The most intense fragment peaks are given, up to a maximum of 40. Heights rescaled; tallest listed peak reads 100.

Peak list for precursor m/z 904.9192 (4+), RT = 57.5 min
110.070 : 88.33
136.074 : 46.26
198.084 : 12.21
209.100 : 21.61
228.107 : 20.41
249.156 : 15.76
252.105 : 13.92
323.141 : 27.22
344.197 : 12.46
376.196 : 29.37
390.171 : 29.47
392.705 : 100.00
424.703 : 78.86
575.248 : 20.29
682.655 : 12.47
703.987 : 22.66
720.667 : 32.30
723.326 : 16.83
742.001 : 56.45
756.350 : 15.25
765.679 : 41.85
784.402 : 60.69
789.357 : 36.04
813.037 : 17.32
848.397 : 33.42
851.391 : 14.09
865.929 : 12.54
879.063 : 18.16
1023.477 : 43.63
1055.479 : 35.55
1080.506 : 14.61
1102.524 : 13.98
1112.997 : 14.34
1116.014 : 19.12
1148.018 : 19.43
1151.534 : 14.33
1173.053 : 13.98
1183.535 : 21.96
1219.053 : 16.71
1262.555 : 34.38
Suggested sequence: [TMT6plex]-RAEM[Oxidation]N[Deamidated]GLAAQGRYEGSGDGGAAAQSLYIANHAY at M+1
Probability correct: 85%
Calculated mass: 3614.7011 Da
Intensity explained: 60%
Cleavages seen: 9 of 32
From protein: Fructose-bisphosphate aldolase C (Aldoc, P05063)
Position in protein: 331-363
Measured neutral mass: 3615.648 Da (M+1 peak)
Annotated peaks: 110.07 imm H | 424.70 b5++ | 784.40 b5-CH4SO | 742.00 b20+++ | 136.07 imm Y | 765.68 b21+++ | 789.36 b22+++ | 1055.48 b18++ | 848.40 b5 | 390.17 y3 | 323.14 internal ANH | 703.99 b18+++ | 1183.54 b22++ | 209.10 internal HA | 575.25 y5 | 1148.02 b21++ | 813.04 b23+++ | 1219.05 b23++ | 851.39 y7 | 252.11 internal NH

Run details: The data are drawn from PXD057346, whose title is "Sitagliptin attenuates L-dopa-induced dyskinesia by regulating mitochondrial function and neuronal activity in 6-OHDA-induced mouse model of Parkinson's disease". Species of origin: Mus musculus. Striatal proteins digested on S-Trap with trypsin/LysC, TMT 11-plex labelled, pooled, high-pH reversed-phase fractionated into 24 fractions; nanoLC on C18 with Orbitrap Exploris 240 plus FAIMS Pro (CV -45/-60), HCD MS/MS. The sample: run type: fraction series; material: striatum; mixed conditions: vehicle + L-dopa and sitagliptin + L-dopa; fraction: fraction 07. Digest: trypsin. The instrument in this experiment was Orbitrap Exploris 240; ions were fragmented by HCD.